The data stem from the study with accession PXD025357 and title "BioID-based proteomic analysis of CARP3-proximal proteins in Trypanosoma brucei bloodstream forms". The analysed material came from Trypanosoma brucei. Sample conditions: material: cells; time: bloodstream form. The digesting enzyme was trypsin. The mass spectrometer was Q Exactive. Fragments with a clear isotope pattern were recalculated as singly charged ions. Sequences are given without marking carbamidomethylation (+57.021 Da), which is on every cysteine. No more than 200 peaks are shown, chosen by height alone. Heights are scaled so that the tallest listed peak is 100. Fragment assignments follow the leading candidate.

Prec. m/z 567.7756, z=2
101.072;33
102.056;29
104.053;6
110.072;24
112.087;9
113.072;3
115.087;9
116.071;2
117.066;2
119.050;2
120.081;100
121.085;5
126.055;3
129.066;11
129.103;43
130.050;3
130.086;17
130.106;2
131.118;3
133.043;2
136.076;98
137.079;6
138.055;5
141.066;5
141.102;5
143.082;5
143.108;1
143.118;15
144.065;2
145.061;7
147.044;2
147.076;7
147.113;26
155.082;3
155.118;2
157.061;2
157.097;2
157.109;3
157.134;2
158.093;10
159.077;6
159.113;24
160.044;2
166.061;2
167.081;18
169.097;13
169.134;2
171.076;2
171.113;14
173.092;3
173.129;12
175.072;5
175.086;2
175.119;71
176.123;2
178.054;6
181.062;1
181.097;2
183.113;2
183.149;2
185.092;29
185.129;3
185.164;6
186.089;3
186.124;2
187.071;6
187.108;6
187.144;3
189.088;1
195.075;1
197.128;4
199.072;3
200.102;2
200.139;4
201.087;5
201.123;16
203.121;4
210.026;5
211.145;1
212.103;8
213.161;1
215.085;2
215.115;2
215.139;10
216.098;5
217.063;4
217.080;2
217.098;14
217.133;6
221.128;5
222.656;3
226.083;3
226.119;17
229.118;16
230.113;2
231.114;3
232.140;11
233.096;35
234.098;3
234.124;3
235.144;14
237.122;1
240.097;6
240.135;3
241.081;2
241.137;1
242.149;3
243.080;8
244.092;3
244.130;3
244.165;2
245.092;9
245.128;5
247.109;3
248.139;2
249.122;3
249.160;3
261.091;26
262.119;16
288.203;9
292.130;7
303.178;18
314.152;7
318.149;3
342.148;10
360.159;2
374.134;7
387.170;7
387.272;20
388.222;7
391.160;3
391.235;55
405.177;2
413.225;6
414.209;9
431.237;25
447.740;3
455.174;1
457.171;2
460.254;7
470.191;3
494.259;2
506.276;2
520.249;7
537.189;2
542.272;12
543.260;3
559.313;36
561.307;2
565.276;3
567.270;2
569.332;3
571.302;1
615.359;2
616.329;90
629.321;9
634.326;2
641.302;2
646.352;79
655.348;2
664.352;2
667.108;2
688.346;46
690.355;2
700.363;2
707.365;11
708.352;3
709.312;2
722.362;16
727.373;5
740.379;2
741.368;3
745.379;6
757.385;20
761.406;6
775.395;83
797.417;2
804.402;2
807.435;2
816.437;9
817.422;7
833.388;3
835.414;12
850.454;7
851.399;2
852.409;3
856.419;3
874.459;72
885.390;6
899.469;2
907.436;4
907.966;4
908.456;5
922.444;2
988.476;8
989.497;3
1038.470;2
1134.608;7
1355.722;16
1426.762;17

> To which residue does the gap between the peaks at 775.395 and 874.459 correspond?
A gap of 99.064 fits valine (V), residue mass 99.068.

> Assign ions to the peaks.
- 175.119: y1 +R
- 288.203: y2 +L
- 387.272: y3 +V
- 646.352: y6 +SGD
- 775.395: y7 +E
- 874.459: y8 +V
- 261.091: b2 +EM
- 360.159: b3 +V
- 157.109: y1-H2O
- 158.093: y1-NH3
- 629.321: y6-NH3
- 757.385: y7-H2O
- 988.476: y9-NH3
- 243.080: b2-H2O
- 342.148: b3-H2O
- 102.056: a1
- 233.096: a2
- 104.053: immonium M
- 112.087: immonium R-NH3
- 176.123: y1 13C
- 234.098: a2 13C

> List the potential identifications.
{"EMVESGDVLR": "99%"}

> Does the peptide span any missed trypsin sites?
Zero missed sites.

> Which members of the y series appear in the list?
y1, y2, y3, y6, y7 and y8.